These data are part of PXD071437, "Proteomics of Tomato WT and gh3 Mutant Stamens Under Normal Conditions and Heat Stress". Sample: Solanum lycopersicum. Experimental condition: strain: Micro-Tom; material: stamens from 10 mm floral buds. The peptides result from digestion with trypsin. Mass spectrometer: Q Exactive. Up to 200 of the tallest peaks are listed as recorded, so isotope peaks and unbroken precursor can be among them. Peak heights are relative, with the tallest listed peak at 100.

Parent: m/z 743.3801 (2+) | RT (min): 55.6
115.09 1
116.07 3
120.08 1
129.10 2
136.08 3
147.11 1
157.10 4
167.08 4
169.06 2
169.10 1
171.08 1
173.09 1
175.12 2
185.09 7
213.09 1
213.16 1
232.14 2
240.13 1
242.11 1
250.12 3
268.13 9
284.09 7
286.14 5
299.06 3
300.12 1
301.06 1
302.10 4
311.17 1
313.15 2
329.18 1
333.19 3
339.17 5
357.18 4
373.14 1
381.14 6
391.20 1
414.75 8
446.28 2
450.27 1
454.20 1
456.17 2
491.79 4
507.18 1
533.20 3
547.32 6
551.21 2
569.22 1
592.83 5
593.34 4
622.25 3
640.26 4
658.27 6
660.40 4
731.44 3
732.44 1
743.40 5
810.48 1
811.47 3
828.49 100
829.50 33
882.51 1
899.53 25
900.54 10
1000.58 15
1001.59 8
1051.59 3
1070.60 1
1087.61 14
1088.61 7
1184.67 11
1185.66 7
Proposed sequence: EGDPSTAPALTLTGR
Certainty: 99%
Identified fragments:
- internal-PS-CO, 157.10
- internal-PS-H2O, 167.08
- b2-H2O, 169.06
- internal-AP, 169.10
- internal-TA, 173.09
- y1, 175.12
- internal-PS, 185.09
- internal-DP, 213.09
- y2, 232.14
- internal-APA, 240.13
- internal-PST-H2O, 268.13
- b3-H2O, 284.09
- internal-PST, 286.14
- internal-DPS, 300.12
- b3, 302.10
- y3, 333.19
- internal-PSTA, 357.18
- b4-H2O, 381.14
- y8²⁺, 414.75
- y4, 446.28
- y9²⁺, 450.27
- y10-H2O²⁺, 491.79
- y5, 547.32
- b6-H2O, 569.22
- y12²⁺, 592.83
- y12²⁺ 13C, 593.34
- b7-H2O, 640.26
- b7, 658.27
- y6, 660.40
- y7, 731.44
- y7 13C, 732.44
- y8-H2O, 810.48
- y8-NH3, 811.47
- y8, 828.49
- y8 13C, 829.50
- y9-NH3, 882.51
- y9, 899.53
- y9 13C, 900.54
- y10, 1000.58
- y10 13C, 1001.59
- y11, 1087.61
- y12, 1184.67